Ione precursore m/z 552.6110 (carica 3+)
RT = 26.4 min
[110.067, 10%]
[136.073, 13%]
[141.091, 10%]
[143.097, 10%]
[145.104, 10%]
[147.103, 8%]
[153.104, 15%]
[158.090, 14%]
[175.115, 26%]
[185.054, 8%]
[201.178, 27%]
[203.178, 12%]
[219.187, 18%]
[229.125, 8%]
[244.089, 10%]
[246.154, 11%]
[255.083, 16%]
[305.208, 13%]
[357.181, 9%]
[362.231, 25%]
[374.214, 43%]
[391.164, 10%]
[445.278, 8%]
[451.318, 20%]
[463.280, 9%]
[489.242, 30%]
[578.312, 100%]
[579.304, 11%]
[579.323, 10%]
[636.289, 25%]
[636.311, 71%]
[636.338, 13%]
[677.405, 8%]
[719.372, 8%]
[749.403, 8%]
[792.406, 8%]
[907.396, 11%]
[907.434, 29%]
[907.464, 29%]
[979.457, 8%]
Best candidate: (itraq8)-GTDVDDIFDQAR
Estimated probability: 0.99
Lower-ranked matches: none found
Modified residues: an iTRAQ 8-plex tag on the N-terminus; Calculated mass: 1654.8105 Da; Backbone bonds with an ion: 10 of 11; Order not shown by the fragments: A11-R12
Interpreted peaks: y2 246.154 | y3 374.214 | y4 489.242 | y5 636.311 | y6 749.403 | y8 979.457 | b1 362.231 | b2 463.280 | b3 578.312 | b5 792.406 | b6 907.434 | y1-NH3 158.090 | y2-NH3 229.125 | y3-NH3 357.181 | b2-H2O 445.278 | int(FDQ) 391.164

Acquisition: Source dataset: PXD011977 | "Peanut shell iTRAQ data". Organism: Arachis hypogaea. Experimental condition: run type: fraction series; material: shell; extract: high-pH reversed-phase peptide fraction; itraq channels: mixed treatment conditions. The proteins underwent trypsin digestion. MS used: TripleTOF 5600.